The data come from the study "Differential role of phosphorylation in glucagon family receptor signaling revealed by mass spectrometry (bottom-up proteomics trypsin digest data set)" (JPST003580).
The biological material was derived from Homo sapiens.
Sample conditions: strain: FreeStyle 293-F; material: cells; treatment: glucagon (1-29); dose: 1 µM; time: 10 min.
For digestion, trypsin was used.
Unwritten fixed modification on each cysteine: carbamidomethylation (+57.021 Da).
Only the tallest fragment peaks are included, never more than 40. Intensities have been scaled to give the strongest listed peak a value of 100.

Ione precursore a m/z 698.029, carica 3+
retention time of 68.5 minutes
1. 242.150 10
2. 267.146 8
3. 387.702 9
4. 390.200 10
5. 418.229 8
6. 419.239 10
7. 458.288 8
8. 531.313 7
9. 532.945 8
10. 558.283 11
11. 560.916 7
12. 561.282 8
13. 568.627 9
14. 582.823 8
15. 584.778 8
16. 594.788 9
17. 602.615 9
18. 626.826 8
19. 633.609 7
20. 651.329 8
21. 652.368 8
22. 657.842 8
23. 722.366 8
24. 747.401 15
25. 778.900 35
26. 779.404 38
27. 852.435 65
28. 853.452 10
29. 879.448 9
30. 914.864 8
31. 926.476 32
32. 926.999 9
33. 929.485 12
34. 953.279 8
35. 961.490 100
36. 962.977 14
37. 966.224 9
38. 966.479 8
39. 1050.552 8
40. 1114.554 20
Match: AVAFFLESIAM[+15.9949]HDIIAAEK
Probability: 99%
Alternatives: none
Modified residues: oxidation on M11
Theoretical neutral mass: 2091.0711 Da
Share of listed intensity explained: 57%
Protein: DNA-dependent protein kinase catalytic subunit (PRKDC, P78527)
Protein positions: 1293-1311
Organism: Homo sapiens
Assignments:
ion	m/z
y4	418.229
y5 +I	531.313
y10	1114.554
y12(2+) +SI	657.842
y13(2+) +E	722.366
y14(2+) +L	778.900
y15(2+) +F	852.435
y17(2+) +AF	961.490
b3 +AVA	242.150
y8-17	879.448
y10-64	1050.552
y17-64(2+)	929.485
internal FLE	390.200
y14(2+) M+1	779.404